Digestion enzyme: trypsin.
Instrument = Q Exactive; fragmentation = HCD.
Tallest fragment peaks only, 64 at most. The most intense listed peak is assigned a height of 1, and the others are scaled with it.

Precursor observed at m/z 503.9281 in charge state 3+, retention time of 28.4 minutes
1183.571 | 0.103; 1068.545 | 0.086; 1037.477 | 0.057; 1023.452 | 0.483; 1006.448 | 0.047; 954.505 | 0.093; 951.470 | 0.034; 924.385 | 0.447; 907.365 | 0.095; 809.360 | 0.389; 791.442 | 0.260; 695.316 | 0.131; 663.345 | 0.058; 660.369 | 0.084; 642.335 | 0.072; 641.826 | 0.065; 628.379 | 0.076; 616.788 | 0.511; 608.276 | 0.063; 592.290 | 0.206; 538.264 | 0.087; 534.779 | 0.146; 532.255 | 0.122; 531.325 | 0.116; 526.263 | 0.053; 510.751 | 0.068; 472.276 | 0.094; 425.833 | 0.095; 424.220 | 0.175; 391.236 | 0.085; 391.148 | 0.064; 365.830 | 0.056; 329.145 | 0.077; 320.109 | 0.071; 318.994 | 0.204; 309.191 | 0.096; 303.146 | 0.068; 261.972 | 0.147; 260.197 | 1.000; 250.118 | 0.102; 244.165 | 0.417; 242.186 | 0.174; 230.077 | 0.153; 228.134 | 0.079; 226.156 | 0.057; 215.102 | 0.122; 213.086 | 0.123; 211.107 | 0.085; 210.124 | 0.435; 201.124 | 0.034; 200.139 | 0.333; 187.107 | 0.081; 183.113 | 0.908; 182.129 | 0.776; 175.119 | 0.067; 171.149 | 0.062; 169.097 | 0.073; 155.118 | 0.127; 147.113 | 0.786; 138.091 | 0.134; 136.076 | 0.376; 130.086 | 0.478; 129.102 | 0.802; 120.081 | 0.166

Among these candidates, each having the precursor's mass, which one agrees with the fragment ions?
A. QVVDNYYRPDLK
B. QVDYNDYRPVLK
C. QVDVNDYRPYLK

Answer A: QVVDNYYRPDLK.

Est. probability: 99%
Labelled peaks: {"y1": 147.113, "y2": 260.197, "y4": 472.276, "y5": 628.379, "y6": 791.442, "y7": 954.505, "y8": 1068.545, "y8++": 534.779, "y9": 1183.571, "y9++": 592.290, "y10++": 641.826, "b2": 228.134, "y1-H2O": 129.102, "y1-NH3": 130.086, "y2-H2O": 242.186, "y8-NH3++": 526.263, "b2-H2O": 210.124, "b2-NH3": 211.107, "b3-H2O": 309.191, "b4-H2O": 424.220, "b5-H2O": 538.264, "b8-H2O++": 510.751, "b10-H2O++": 616.788, "a2": 200.139, "internal-VD-CO": 187.107, "internal-PD": 213.086, "internal-VD": 215.102, "internal-DN": 230.077, "internal-VDN": 329.145, "internal-YRPD": 532.255, "Y immonium": 136.076}